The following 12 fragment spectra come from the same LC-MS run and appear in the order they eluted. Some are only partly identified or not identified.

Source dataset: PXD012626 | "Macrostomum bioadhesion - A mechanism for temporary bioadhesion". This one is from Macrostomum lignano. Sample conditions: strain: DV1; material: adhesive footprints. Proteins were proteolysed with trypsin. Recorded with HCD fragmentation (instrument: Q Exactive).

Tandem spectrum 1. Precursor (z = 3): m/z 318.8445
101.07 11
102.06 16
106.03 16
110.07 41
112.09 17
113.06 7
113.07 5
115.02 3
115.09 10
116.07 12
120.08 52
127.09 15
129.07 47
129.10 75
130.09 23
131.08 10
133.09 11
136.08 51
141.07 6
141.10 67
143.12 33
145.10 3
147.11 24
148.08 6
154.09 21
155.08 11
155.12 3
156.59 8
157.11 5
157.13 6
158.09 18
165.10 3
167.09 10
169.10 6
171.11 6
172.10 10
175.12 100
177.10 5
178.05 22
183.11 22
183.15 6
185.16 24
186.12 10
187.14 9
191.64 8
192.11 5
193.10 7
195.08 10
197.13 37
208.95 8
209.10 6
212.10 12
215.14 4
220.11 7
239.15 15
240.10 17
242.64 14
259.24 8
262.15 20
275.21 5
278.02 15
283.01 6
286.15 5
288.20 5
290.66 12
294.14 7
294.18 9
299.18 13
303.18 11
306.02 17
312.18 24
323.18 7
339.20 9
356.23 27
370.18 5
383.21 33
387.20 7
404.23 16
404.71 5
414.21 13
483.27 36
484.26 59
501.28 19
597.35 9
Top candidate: EQVLTAHR via the M+1 peak
Confidence in the match: 98%
Close rivals: nothing close
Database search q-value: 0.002
Neutral mass: 953.512 Da (M+1 peak)
Stretches of unproven order: E1-V3
Identified fragments: 175.12: y1, 312.18: y2, 156.59: y2^2, 383.21: y3, 192.11: y3^2, 484.26: y4, 242.64: y4^2, 597.35: y5, 299.18: y5^2, 157.11: y1-18, 158.09: y1-17, 290.66: y5-17^2, 404.23: y7-17^2, 240.10: b2-18, 102.06: a1, 101.07: immonium Q, 110.07: immonium H, 112.09: immonium R-17

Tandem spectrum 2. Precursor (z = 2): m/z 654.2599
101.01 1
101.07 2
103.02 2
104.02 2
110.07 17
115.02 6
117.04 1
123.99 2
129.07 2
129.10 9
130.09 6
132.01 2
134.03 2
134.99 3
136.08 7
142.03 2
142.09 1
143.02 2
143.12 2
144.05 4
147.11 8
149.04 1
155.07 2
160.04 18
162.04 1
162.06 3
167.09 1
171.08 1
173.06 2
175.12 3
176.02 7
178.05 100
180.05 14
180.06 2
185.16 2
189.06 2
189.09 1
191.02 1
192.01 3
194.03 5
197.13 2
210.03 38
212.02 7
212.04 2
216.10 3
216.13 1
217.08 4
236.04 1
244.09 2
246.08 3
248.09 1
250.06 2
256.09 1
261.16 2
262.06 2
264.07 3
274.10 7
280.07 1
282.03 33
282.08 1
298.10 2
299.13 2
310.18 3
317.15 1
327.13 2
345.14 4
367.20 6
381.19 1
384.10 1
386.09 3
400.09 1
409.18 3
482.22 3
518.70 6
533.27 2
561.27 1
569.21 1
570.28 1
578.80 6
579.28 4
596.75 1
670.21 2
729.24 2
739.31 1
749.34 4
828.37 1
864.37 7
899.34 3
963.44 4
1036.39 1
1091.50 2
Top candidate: DGVHC[+57.0215]C[+57.0215]PN[+0.9840]GYK
Confidence in the match: 99%
Close rivals: nothing close
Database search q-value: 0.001
Neutral mass: 1306.505 Da
Stretches of unproven order: none
Identified fragments: 147.11: y1, 310.18: y2, 367.20: y3, 482.22: y4, 579.28: y5, 739.31: y6, 899.34: y7, 1036.39: y8, 518.70: y8^2, 596.75: y10^2, 173.06: b2, 409.18: b4, 569.21: b5, 729.24: b6, 129.10: y1-18, 130.09: y1-17, 381.19: a4, 110.07: immonium H, 136.08: immonium Y

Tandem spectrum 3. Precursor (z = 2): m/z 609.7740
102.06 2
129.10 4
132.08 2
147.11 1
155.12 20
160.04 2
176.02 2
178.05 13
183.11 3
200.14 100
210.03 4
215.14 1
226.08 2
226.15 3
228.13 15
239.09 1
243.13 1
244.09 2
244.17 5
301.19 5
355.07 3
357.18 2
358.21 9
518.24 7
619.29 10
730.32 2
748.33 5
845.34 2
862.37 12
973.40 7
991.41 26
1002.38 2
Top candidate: [+57.0215]-GIENETC[+57.0215]GGPK
Confidence in the match: 65%
Close rivals: something unlisted [35%]
Neutral mass: 1217.533 Da
Identified fragments: 147.11: y1, 244.17: y2, 301.19: y3, 358.21: y4, 518.24: y5, 619.29: y6, 748.33: y7, 862.37: y8, 991.41: y9, 228.13: b2, 357.18: b3, 129.10: y1-18, 226.15: y2-18, 730.32: y7-18, 845.34: y8-17, 973.40: y9-18, 200.14: a2, 215.14: int IE-28, 226.08: int EN-18, 243.13: int IE, 244.09: int EN, 102.06: immonium E

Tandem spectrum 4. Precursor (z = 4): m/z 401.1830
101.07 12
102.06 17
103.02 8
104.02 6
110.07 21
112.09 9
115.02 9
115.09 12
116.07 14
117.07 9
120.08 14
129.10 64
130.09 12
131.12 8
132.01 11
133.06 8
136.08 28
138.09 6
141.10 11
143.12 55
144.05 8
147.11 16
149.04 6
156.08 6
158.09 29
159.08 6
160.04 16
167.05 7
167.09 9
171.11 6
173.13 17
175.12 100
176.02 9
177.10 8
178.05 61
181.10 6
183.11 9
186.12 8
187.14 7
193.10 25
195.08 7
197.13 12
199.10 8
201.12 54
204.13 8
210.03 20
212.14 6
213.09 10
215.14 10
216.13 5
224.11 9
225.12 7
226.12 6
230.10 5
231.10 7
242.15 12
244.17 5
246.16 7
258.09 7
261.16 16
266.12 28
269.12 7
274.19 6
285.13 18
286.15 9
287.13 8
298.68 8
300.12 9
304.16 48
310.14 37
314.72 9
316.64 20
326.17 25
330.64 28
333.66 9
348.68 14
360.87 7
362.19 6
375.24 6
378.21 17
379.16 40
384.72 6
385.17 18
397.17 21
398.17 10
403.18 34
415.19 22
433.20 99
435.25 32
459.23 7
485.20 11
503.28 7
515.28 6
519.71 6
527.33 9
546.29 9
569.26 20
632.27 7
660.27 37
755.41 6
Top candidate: [+57.0215]-AHHPC[+57.0215]PPDSIEER
Confidence in the match: 60%
Close rivals: AH[+57.0215]HPC[+57.0215]PPDSIEER [15%]; something unlisted [25%]
Same sequence; the site is what is uncertain.
Neutral mass: 1600.703 Da
Identified fragments (best match): 175.12: y1, 304.16: y2, 433.20: y3, 546.29: y4, 266.12: b2, 403.18: b3, 660.27: b5, 330.64: b5^2, 379.16: b6^2, 485.20: b8^2, 158.09: y1-17, 286.15: y2-18, 287.13: y2-17, 415.19: y3-18, 385.17: b3-18, 519.71: b9-18^2, 101.07: a1, 632.27: a5, 300.12: int PDS, 310.14: int PPD, 397.17: int PPDS, 102.06: immonium E, 110.07: immonium H, 112.09: immonium R-17

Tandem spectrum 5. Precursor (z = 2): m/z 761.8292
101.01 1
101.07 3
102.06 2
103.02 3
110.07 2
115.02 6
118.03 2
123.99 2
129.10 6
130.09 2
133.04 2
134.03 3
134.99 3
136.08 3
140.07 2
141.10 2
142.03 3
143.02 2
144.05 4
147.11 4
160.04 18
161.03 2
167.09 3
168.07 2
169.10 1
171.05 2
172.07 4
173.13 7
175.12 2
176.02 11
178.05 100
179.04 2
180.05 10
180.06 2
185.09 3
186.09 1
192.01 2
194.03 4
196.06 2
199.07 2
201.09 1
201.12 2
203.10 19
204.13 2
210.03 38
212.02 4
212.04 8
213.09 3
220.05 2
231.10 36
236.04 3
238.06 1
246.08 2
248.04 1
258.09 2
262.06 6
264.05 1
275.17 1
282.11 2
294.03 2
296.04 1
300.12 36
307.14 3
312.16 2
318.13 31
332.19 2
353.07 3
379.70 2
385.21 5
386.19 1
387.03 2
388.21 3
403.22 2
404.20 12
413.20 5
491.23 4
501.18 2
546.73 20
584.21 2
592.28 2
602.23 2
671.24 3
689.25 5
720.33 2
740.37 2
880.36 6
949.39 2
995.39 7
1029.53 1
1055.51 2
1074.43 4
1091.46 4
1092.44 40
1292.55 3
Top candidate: TESLPN[+0.9840]C[+57.0215]QTSPC[+57.0215]K
Confidence in the match: 99%
Close rivals: nothing close
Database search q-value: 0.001
Neutral mass: 1521.644 Da
Stretches of unproven order: T1-E2
Identified fragments: 147.11: y1, 307.14: y2, 404.20: y3, 491.23: y4, 592.28: y5, 720.33: y6, 880.36: y7, 995.39: y8, 1092.44: y9, 546.73: y9^2, 1292.55: y11, 231.10: b2, 318.13: b3, 129.10: y1-18, 130.09: y1-17, 386.19: y3-18, 1074.43: y9-18, 213.09: b2-18, 300.12: b3-18, 413.20: b4-18, 203.10: a2, 501.18: int PN[+0.9840]C[+57.0215]Q, 602.23: int PN[+0.9840]C[+57.0215]QT, 689.25: int PN[+0.9840]C[+57.0215]QTS, 101.07: immonium Q, 102.06: immonium E, 133.04: immonium C(cam)

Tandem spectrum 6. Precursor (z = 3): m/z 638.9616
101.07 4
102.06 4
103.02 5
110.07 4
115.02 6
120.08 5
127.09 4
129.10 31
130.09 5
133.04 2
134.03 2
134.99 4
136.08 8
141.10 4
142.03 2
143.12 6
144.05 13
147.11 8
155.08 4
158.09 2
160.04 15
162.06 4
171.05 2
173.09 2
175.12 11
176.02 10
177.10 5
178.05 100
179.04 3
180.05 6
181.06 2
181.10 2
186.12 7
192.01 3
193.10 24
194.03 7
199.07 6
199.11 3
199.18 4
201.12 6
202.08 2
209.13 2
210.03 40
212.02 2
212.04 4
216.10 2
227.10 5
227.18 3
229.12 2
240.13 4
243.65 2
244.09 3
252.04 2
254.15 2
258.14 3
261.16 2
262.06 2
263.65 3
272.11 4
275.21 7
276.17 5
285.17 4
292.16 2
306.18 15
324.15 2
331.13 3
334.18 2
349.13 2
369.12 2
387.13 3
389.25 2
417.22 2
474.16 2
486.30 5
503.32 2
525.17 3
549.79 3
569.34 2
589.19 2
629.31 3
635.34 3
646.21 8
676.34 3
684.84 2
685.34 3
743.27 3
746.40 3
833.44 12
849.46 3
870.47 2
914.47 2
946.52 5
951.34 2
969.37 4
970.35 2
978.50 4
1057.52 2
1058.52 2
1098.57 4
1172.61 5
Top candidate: C[+39.9949]KDSDGPPEISNEVEKK
Confidence in the match: 40%
Close rivals: something unlisted [60%]
Neutral mass: 1913.863 Da
Identified fragments: 147.11: y1, 275.21: y2, 503.32: y4, 746.40: y6, 833.44: y7, 417.22: y7^2, 946.52: y8, 1172.61: y10, 635.34: y11^2, 272.11: b2, 387.13: b3, 474.16: b4, 589.19: b5, 646.21: b6, 743.27: b7, 969.37: b9, 129.10: y1-18, 130.09: y1-17, 369.12: b3-18, 102.06: immonium E

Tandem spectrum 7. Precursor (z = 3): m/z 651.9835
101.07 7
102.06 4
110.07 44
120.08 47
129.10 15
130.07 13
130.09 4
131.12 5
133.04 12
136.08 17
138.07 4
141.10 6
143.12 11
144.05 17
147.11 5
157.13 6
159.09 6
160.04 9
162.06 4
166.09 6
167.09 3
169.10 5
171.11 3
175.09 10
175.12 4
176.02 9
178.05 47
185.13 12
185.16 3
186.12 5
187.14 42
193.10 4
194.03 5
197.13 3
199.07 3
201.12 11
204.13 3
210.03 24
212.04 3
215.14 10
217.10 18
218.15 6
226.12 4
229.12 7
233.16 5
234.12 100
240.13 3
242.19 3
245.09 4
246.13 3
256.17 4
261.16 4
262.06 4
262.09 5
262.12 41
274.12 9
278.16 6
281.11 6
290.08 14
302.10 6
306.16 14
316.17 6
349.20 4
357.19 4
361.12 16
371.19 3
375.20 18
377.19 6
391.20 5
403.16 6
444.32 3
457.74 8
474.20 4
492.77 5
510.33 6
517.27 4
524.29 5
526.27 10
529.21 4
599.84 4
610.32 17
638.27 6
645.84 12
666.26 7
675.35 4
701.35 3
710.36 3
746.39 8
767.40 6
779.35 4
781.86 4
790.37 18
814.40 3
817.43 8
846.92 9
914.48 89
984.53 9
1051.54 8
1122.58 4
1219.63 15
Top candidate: NFIC[+57.0215]EAPAHPAAQRPQF
Confidence in the match: 99%
Close rivals: nothing close
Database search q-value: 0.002
Neutral mass: 1952.929 Da
Stretches of unproven order: N1-F2, Q13-R14, P15-Q16
Identified fragments: 166.09: y1, 391.20: y3, 675.35: y5, 746.39: y6, 817.43: y7, 914.48: y8, 457.74: y8^2, 1051.54: y9, 526.27: y9^2, 1122.58: y10, 1219.63: y11, 610.32: y11^2, 645.84: y12^2, 710.36: y13^2, 790.37: y14^2, 846.92: y15^2, 262.12: b2, 375.20: b3, 701.35: y13-18^2, 781.86: y14-17^2, 245.09: b2-17, 357.19: b3-18, 234.12: a2, 141.10: int AP-28, 169.10: int AP, 226.12: int PQ, 240.13: int APA, 246.13: int IC[+57.0215]-28, 262.09: int C[+57.0215]E-28, 274.12: int IC[+57.0215], 290.08: int C[+57.0215]E, 306.16: int PAH, 361.12: int C[+57.0215]EA, 377.19: int APAH, 403.16: int IC[+57.0215]E, 474.20: int IC[+57.0215]EA, 524.29: int PAAQR, 101.07: immonium Q, 102.06: immonium E, 110.07: immonium H, 120.08: immonium F, 133.04: immonium C(cam)

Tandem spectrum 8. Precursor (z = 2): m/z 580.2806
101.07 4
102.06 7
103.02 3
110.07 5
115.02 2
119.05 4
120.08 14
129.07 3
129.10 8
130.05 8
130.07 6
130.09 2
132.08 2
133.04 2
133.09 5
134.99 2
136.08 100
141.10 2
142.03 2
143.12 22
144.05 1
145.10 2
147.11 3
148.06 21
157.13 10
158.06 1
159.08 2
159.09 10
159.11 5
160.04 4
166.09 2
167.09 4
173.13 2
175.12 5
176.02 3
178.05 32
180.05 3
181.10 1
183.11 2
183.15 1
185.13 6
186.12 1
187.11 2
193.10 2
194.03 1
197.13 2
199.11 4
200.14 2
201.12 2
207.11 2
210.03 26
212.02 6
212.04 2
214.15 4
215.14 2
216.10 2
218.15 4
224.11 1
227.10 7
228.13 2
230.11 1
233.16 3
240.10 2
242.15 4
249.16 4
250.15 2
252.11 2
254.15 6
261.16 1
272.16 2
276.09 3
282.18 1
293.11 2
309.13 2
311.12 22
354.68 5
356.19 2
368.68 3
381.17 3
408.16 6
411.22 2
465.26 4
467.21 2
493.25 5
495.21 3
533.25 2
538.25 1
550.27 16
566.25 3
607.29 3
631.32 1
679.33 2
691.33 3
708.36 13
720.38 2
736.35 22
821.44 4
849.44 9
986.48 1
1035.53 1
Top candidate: [+57.0215]-LANHGWIYE
Confidence in the match: 65%
Close rivals: LANH[+57.0215]GWIYE [5%]; something unlisted [30%]
Same sequence; the site is what is uncertain.
Neutral mass: 1158.547 Da
Identified fragments (best match): 148.06: y1, 311.12: y2, 242.15: b2, 356.19: b3, 493.25: b4, 550.27: b5, 736.35: b6, 368.68: b6^2, 849.44: b7, 130.05: y1-18, 293.11: y2-18, 533.25: b5-17, 143.12: a1, 214.15: a2, 465.26: a4, 708.36: a6, 821.44: a7, 224.11: int NH-28, 252.11: int NH, 309.13: int NHG, 381.17: int HGW, 495.21: int NHGW, 102.06: immonium E, 110.07: immonium H, 136.08: immonium Y, 159.09: immonium W

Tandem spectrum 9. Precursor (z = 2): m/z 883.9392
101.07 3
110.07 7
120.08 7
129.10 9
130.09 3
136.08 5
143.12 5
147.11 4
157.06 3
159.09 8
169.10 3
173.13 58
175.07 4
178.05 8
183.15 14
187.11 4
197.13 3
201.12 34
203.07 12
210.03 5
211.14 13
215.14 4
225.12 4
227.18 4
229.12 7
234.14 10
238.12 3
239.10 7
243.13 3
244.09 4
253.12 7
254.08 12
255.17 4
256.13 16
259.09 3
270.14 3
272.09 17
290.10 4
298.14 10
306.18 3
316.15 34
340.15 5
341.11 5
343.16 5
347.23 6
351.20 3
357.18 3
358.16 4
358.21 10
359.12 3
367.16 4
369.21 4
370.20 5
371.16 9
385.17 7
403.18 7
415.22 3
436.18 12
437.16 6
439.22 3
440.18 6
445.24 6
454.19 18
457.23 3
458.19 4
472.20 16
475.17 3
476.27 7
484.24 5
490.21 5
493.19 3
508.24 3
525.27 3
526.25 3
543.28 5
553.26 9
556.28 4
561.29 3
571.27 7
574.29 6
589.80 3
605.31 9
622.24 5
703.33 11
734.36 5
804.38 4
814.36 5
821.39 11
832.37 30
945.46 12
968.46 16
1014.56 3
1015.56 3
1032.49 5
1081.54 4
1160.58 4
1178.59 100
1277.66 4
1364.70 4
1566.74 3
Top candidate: SLDSSVPIFSEEEISK
Confidence in the match: 99%
Close rivals: nothing close
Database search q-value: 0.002
Neutral mass: 1765.864 Da
Stretches of unproven order: S1-L2
Identified fragments: 147.11: y1, 234.14: y2, 347.23: y3, 476.27: y4, 605.31: y5, 734.36: y6, 821.39: y7, 968.46: y8, 1081.54: y9, 1178.59: y10, 589.80: y10^2, 1277.66: y11, 1364.70: y12, 1566.74: y14, 201.12: b2, 316.15: b3, 403.18: b4, 490.21: b5, 129.10: y1-18, 130.09: y1-17, 1160.58: y10-18, 298.14: b3-18, 385.17: b4-18, 472.20: b5-18, 571.27: b6-18, 173.13: a2, 157.06: int SS-18, 169.10: int SV-18, 175.07: int SS, 183.15: int PI-28, 187.11: int SV, 197.13: int VP, 203.07: int DS, 211.14: int PI, 215.14: int EI-28, 225.12: int EI-18, 229.12: int LD, 243.13: int EI, 259.09: int EE, 272.09: int DSS-18, 290.10: int DSS, 358.21: int PIF, 445.24: int PIFS, 475.17: int SEEE, 493.19: int FSEE, 574.29: int PIFSE, 703.33: int PIFSEE, 120.08: immonium F

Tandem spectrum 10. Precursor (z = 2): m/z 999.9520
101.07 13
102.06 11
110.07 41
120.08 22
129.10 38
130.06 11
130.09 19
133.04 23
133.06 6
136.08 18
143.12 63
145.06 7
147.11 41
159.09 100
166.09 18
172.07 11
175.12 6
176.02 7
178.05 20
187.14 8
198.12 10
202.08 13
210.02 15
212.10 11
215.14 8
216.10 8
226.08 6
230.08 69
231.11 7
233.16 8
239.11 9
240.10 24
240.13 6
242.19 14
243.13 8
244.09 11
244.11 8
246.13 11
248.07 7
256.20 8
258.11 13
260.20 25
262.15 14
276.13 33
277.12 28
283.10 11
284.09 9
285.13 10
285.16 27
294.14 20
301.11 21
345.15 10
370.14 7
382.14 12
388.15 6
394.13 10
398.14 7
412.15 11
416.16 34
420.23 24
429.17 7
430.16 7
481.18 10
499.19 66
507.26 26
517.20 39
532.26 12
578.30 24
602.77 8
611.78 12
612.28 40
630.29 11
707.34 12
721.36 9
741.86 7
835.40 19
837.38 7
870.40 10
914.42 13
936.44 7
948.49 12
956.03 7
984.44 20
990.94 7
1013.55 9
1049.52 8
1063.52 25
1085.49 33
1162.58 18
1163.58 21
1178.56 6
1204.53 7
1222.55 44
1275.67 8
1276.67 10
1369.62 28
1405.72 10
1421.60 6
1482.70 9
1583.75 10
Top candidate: [+57.0215]-DGWTLFHTNYEASC[+57.0215]LK
Confidence in the match: 75%
Close rivals: something unlisted [25%]
Neutral mass: 1997.889 Da
Identified fragments: 147.11: y1, 260.20: y2, 420.23: y3, 507.26: y4, 578.30: y5, 707.34: y6, 870.40: y7, 984.44: y8, 1085.49: y9, 1222.55: y10, 611.78: y10^2, 1369.62: y11, 1482.70: y12, 741.86: y12^2, 1583.75: y13, 230.08: b2, 416.16: b3, 517.20: b4, 630.29: b5, 1421.60: b11, 129.10: y1-18, 130.09: y1-17, 242.19: y2-18, 1204.53: y10-18, 602.77: y10-18^2, 398.14: b3-18, 499.19: b4-18, 612.28: b5-18, 145.06: a1, 202.08: a2, 990.94: precursor-18^2, 187.14: int TL-28, 215.14: int TL, 216.10: int TN, 239.11: int HT, 244.11: int GW, 248.07: int SC[+57.0215], 285.13: int FH, 345.15: int GWT, 102.06: immonium E, 110.07: immonium H, 120.08: immonium F, 133.04: immonium C(cam), 136.08: immonium Y, 159.09: immonium W

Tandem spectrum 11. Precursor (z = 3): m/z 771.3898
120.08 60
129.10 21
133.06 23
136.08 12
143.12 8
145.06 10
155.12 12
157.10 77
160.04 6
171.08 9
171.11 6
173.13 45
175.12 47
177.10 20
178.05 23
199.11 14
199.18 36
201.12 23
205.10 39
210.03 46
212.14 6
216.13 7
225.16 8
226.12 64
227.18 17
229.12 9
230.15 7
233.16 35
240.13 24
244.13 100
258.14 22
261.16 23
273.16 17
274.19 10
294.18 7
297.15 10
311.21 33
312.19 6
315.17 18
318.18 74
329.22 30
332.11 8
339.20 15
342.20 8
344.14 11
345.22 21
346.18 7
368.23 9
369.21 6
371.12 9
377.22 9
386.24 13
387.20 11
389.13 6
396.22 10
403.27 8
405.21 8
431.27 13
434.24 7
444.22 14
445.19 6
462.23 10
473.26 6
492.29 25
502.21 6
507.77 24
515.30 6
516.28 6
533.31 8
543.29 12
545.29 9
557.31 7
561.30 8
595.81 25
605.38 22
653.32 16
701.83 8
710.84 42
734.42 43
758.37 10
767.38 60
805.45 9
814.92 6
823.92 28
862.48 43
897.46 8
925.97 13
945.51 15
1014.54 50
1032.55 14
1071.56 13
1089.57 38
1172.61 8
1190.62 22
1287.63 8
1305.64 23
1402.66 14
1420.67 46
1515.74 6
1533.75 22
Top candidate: no reliable match
Neutral mass: 2311.148 Da

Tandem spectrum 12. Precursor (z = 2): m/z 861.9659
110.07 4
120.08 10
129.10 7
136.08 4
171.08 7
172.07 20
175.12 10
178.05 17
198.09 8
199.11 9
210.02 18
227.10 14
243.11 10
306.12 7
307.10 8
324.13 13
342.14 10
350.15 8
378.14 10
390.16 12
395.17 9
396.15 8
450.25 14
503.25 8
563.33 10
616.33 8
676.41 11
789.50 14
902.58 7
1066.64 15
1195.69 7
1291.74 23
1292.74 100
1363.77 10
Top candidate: GNSTAPEYIILIQFR via the M+1 peak
Confidence in the match: 99%
Close rivals: nothing close
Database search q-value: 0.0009
Neutral mass: 1721.917 Da (M+1 peak)
Stretches of unproven order: G1-N2, S3-A5, P6-Y8, Q13-F14
Identified fragments: 175.12: y1, 450.25: y3, 563.33: y4, 676.41: y5, 789.50: y6, 902.58: y7, 1291.74: y10, 172.07: b2, 342.14: b4-18, 390.16: int PEY, 503.25: int PEYI, 616.33: int PEYII, 120.08: immonium F, 136.08: immonium Y, 1292.74: y10 iso1